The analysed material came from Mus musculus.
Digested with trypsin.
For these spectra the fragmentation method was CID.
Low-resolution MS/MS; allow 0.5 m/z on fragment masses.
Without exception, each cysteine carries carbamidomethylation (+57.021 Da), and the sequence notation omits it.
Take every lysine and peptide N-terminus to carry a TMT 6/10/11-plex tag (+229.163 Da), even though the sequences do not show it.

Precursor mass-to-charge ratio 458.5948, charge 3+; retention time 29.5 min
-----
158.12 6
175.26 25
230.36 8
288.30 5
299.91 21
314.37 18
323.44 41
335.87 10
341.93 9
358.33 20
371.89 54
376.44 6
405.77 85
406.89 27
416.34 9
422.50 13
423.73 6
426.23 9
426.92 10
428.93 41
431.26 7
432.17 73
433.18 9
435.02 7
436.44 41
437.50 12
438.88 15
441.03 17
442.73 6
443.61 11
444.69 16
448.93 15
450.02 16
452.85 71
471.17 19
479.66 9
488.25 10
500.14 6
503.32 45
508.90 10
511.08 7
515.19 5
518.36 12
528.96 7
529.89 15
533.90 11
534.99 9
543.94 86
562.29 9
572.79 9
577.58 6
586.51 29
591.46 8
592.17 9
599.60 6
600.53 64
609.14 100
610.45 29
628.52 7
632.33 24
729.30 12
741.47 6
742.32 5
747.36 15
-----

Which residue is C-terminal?
R = arginine.

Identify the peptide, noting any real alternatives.
QLRDESQLR (0.99)

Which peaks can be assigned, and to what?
{"y1-17": 158.12, "y1": 175.26, "y2": 288.30, "b3^2": 314.37, "b1": 358.33, "b4^2": 371.89, "y3": 416.34, "b5^2": 436.44, "b6^2": 479.66, "y4": 503.32, "y8^2": 508.90, "b7^2": 543.94, "b8-18^2": 591.46, "b8^2": 600.53, "b3-17": 610.45, "y5": 632.33, "y6": 747.36}

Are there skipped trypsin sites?
The peptide has 1, after R3.

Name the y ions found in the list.
y1, y2, y3, y4, y5, y6 and y8.

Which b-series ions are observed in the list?
b1, b3, b4, b5, b6, b7 and b8.